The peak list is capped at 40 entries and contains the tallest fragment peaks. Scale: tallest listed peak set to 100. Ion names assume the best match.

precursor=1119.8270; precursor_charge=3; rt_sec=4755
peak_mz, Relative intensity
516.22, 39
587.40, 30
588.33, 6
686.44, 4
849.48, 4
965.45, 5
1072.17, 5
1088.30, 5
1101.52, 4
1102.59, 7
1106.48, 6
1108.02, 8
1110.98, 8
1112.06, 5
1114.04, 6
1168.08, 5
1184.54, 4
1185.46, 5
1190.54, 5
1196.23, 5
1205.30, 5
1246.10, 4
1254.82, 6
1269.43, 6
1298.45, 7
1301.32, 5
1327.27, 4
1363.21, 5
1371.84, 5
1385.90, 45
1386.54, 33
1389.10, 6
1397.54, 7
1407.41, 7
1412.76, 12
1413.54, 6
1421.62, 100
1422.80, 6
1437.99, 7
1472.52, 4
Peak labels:
y4: 516.22
y5 +A: 587.40
y6 +V: 686.44
y7 +Y: 849.48
y19++: 1110.98
y20++ +F: 1184.54
y25++: 1437.99
b25++: 1385.90
b26++ +A: 1421.62
b23-H2O++: 1246.10
b26-H2O++: 1412.76
p-H2O+++: 1114.04
y5 isotope: 588.33
Peptide: VNAVVSSM(ox)DAFYEAFDIQEGDGM(ox)YVAPEDR, probability 0.90
Mods: oxidation on M8 and oxidation on M23 | Theoretical neutral mass: 3356.4489 Da | Share of listed intensity explained: 60% | Cleavages seen: 7 of 29 | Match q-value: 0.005 | Protein's organism: Butyrivibrio fibrisolvens | Neutral mass: 3356.459 Da

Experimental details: The sample: medium: YCFA medium. The proteins were cleaved with trypsin. Precursors were fragmented using CID. MS2 resolution: low (0.5 m/z tolerance).